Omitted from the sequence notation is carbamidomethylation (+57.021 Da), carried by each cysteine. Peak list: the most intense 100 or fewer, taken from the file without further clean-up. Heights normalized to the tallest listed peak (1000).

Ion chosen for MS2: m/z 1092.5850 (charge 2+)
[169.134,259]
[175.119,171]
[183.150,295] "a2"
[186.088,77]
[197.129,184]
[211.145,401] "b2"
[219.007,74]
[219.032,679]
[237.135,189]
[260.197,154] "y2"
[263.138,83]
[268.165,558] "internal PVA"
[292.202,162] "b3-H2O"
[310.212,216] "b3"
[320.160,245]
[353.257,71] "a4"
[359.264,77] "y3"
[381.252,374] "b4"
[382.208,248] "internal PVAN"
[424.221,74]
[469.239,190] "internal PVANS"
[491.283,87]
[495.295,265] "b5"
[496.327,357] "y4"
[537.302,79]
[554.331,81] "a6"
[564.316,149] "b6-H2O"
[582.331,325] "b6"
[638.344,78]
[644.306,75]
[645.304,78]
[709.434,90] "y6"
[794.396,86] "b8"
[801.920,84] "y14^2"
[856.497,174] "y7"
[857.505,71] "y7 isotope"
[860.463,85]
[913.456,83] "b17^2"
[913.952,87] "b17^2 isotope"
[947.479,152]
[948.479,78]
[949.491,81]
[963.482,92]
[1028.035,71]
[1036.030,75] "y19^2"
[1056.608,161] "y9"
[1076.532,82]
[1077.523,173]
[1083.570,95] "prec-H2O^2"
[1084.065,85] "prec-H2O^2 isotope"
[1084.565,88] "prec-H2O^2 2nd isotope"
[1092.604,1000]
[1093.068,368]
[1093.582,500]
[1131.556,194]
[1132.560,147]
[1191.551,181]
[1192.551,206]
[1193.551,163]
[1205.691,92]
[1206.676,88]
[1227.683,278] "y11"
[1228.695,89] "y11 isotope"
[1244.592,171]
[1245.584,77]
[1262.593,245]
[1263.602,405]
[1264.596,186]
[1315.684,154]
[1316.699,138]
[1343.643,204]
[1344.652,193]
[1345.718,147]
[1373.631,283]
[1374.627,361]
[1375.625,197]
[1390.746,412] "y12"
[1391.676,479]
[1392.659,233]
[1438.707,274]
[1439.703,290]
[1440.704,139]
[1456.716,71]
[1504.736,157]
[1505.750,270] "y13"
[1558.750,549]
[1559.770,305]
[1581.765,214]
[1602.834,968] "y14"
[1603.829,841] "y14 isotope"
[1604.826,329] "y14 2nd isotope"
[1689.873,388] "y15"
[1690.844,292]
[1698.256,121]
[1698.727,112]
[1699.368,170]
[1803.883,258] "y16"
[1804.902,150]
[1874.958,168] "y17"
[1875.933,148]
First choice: LPVANSPDYGNSLFNVHVLK
Match probability: 90%
Formula: C100H154N26O29; Monoisotopic mass: 2183.1375 Da; Cleavages seen: 15 of 19; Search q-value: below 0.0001; Neutral mass: 2183.155 Da; Residues whose order the peaks leave open: G10-N11, S12-L13, N15-V16, L19-K20

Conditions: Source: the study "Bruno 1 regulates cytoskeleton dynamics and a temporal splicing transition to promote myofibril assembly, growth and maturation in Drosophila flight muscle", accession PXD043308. Origin (species): Drosophila melanogaster. Proteolytic enzyme: trypsin. Spectra were recorded on Q Exactive HF using HCD fragmentation.